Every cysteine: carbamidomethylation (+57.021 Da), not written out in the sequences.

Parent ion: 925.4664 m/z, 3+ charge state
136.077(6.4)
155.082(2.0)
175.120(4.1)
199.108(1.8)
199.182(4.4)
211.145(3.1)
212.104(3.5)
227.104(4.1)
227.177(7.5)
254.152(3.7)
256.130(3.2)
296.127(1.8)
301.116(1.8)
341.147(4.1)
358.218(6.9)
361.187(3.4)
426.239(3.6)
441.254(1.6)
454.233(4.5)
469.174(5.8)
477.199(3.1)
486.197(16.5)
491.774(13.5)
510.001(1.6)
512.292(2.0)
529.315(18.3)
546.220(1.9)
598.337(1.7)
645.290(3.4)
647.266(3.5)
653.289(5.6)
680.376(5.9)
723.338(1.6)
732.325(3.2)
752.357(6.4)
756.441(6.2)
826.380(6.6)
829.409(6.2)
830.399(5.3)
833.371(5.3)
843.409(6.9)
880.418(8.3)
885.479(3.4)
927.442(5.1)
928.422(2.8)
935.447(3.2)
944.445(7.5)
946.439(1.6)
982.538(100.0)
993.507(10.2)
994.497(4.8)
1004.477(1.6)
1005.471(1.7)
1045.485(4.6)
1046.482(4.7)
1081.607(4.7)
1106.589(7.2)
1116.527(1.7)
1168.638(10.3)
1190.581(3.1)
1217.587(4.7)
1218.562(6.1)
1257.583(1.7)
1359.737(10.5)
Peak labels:
  136.077 imm Y
  175.120 y1
  199.108 internal TP
  211.145 internal PL
  227.104 internal PE
  254.152 internal PVG
  301.116 b3
  341.147 internal PEN
  454.233 internal PENI
  469.174 b5-NH3
  477.199 internal PSEY
  486.197 b5
  491.774 y9^2+
  529.315 y5
  756.441 y7
  826.380 b8-NH3
  843.409 b8
  885.479 y8
  944.445 b9
  982.538 y9
  1081.607 y10
  1168.638 y11
  1257.583 b12
Match: ANDNAPLFTPSEYSVSVPENIPVGTR - probable
Molecular formula: C122H188N32O42
Monoisotopic mass: 2773.3559 Da
Share of listed intensity explained: 58%

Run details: The material is from Homo sapiens. The data were collected using HCD fragmentation.